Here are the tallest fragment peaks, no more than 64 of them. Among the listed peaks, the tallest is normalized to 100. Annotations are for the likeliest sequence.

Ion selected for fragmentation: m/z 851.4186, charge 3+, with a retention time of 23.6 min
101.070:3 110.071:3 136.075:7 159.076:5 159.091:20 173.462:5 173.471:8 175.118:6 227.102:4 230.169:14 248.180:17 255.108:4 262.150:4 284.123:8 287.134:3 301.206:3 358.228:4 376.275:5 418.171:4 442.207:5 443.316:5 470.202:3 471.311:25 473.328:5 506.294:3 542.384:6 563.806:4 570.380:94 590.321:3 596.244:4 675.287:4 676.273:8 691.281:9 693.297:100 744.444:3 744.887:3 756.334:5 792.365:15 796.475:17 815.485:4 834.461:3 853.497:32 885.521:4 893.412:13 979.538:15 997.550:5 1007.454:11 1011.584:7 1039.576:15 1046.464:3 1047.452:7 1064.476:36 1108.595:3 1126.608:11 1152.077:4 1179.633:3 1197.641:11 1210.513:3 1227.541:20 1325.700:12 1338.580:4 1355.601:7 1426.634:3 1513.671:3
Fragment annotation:
y1+	175.118
y2+	262.150
y4++	255.108
y5+	596.244
y6+	693.297
y7+	792.365
y8+	893.412
y9+	1007.454
y10+	1064.476
y11+	1227.541
y12+	1355.601
y13+	1426.634
y14+	1513.671
b1+	301.206
b2+	358.228
b3+	471.311
b4+	570.380
b6+	796.475
b7+	853.497
b8+	1039.576
b9+	1126.608
b10+	1197.641
b11+	1325.700
y6-H2O+	675.287
y6-NH3+	676.273
y10-H2O+	1046.464
y10-NH3+	1047.452
y11-NH3+	1210.513
y12-NH3+	1338.580
b9-H2O+	1108.595
b10-H2O+	1179.633
a3+	443.316
a4+	542.384
a8+	1011.584
int. SA	159.076
int. PE	227.102
int. PEG	284.123
int. SAQ	287.134
int. PEGW	470.202
imm. Q	101.070
imm. Y	136.075
imm. W	159.091
intact tag	230.169
Best match: (tmt)-AGIVPEGWSAQYGNTVPSSC(cam)SR [very high]
Elemental formula: C107[13C]4H171N30[15N]O36S | Precursor mass error: +0.4 ppm | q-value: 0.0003 | Source protein: Glucoamylase (CTHT_0002240, G0RZA2) | Taxon: Chaetomium thermophilum | Observed mass: 2551.234 Da | Order taken from the database: P5-E6, S19-C20

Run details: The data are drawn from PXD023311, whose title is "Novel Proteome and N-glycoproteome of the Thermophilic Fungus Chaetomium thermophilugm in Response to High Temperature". This sample is of Thermochaetoides thermophila origin. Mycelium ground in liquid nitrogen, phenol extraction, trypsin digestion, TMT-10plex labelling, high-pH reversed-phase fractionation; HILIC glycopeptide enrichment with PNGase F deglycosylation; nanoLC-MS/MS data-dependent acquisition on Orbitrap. Conditions of this sample: strain: CGMCC 3.17990; material: mycelium; medium: CCM medium; time: 3 days growth; temperature: 30, 50 and 55 °C mixed in one TMT set; fraction: 13. Digested with trypsin. Peptides were fragmented with HCD and the spectra were recorded on Q Exactive Plus.